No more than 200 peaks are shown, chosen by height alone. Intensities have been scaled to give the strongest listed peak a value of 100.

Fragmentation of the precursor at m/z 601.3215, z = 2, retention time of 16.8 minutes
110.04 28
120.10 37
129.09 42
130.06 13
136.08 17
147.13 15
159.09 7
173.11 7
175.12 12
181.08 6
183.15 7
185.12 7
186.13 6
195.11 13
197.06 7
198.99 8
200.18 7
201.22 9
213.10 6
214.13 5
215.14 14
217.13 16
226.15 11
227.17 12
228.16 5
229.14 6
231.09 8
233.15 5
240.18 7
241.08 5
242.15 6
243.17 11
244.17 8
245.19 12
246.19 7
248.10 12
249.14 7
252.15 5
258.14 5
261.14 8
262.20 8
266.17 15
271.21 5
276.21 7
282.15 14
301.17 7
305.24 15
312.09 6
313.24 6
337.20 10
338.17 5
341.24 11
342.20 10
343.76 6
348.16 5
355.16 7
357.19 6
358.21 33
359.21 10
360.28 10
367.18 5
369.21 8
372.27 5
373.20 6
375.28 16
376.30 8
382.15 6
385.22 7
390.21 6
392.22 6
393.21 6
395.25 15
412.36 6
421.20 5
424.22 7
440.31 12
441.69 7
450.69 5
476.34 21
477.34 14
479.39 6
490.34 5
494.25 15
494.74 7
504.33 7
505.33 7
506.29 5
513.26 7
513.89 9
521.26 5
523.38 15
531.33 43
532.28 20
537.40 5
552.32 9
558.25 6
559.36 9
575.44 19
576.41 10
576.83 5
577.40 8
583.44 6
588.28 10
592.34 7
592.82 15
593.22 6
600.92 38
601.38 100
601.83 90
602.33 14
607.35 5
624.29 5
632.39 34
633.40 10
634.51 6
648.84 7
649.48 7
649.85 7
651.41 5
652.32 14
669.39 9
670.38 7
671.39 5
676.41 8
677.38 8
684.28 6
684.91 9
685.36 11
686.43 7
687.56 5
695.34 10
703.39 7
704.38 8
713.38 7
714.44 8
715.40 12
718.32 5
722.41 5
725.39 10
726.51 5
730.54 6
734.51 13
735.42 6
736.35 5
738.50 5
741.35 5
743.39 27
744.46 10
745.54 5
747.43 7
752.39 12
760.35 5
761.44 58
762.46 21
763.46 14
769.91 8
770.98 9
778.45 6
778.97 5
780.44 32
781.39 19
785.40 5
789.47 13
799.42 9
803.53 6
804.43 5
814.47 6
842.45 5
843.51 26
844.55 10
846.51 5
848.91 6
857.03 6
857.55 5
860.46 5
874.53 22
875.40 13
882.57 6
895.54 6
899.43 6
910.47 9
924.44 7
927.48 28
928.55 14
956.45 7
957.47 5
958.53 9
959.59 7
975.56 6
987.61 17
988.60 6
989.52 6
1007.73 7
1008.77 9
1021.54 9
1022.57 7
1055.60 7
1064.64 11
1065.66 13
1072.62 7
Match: HGAASTGLFNVK (high)
Monoisotopic mass: 1200.6251 Da
Intensity explained: 11%
Observed mass: 1200.628 Da
Stretches of unproven order: T6-L8
Fragment assignments: 120.10 F immonium, 129.09 y1-H2O, 147.13 y1, 195.11 b2, 248.10 b3-H2O, 266.17 b3, 337.20 b4, 360.28 y3, 424.22 b5, 490.34 y4-NH3, 592.34 parent-H2O++, 677.38 y6 or b8-H2O, 695.34 b8, 778.45 y7, 842.45 b9, 956.45 b10, 957.47 b10 iso1, 1055.60 b11, 1064.64 y11

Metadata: Source organism: Nitrosopumilus maritimus SCM1. Sample details: strain: SCM1; material: whole cells; medium: trace metal clean medium with 1 mM ammonia. Peptides were produced with trypsin as the protease. Which instrument? Orbitrap Fusion. Fragments were measured at unit resolution, so match them within 0.5 m/z.